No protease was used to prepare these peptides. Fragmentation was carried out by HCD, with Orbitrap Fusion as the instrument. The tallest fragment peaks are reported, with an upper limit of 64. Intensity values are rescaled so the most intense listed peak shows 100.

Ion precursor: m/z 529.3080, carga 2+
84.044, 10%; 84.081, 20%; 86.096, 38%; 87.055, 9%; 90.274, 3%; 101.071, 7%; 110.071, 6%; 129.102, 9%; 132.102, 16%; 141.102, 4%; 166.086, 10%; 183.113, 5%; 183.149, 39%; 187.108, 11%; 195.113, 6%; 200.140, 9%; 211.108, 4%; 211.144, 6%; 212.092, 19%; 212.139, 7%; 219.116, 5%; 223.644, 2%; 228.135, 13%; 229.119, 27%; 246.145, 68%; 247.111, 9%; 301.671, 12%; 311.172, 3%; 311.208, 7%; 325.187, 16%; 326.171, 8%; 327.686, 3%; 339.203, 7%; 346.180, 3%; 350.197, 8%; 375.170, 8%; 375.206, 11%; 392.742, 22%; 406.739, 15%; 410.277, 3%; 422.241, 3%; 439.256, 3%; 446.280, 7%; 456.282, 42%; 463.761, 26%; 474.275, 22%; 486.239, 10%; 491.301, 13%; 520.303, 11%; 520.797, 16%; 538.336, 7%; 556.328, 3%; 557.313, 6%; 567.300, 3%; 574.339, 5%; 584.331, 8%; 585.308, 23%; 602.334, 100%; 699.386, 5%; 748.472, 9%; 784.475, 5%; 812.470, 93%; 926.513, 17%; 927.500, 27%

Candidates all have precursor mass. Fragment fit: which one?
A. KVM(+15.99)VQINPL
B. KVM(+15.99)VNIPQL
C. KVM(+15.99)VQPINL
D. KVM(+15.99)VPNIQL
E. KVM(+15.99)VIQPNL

C
Matched ions (b and y): 9 for A, 6 for B, 13 for C, 6 for D and 9 for E.

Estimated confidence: confident, 99%
Peak annotations: imm. Q-NH3 (84.044) | imm. K-NH3 (84.081) | imm. L/I (86.096) | imm. N (87.055) | imm. Q (101.071) | y1 (132.102) | b2-NH3 (211.144) | VM(+15.99)-CO internal (219.116) | y2-H2O (228.135) | y2-NH3 (229.119) | y2 (246.145) | VM(+15.99) internal (247.111) | b5 2+ (301.671) | b3-CH4SO (311.208) | VQP internal (325.187) | QPI internal (339.203) | VM(+15.99)V internal (346.180) | b6 2+ (350.197) | M(+15.99)VQ internal (375.170) | b3 (375.206) | b7 2+ (406.739) | b4-CH4SO (410.277) | y4-NH3 (439.256) | a4 (446.280) | y4 (456.282) | b8 2+ (463.761) | b4 (474.275) | prec-H2O 2+ (520.303) | prec-NH3 2+ (520.797) | b5-CH4SO (538.336) | a5 (574.339) | b5-NH3 (585.308) | b5 (602.334) | b6 (699.386) | b7-CH4SO (748.472) | a7 (784.475) | b7 (812.470) | b8 (926.513)